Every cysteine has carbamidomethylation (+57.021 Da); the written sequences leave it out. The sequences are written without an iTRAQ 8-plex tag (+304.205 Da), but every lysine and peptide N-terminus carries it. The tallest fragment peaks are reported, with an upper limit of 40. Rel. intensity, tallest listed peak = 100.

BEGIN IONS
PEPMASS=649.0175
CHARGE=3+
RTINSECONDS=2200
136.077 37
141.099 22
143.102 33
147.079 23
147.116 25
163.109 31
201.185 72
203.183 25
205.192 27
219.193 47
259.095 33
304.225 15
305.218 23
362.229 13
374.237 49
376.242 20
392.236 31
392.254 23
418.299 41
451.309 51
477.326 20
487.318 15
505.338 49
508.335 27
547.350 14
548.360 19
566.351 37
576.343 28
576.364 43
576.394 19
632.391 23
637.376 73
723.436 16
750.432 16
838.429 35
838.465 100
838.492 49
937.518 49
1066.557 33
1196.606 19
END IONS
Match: SLAFDVEELADK (confident)
Modifications: only the fixed ones | Chemical formula: C73[13C]14H141N19[15N]2O28 | Calculated mass: 1944.0665 Da | Matched intensity: 37% | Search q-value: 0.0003 | Observed mass: 1944.031 Da | Residues whose order the peaks leave open: S1-L2, E8-L9
Peak assignments:
451.309,y1
566.351,y2
637.376,y3
505.338,b2
576.364,b3
723.436,b4
838.465,b5
937.518,b6
1066.557,b7
487.318,b2-H2O
477.326,a2

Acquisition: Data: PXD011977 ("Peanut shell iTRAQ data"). Source organism: Arachis hypogaea. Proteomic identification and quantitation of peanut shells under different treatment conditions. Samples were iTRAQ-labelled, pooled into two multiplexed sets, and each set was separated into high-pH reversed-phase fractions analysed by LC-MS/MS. Recorded for this sample: run type: fraction series; material: shell; extract: high-pH reversed-phase peptide fraction; itraq channels: mixed treatment conditions. The protease here was trypsin. Tandem mass spectra were obtained on TripleTOF 5600.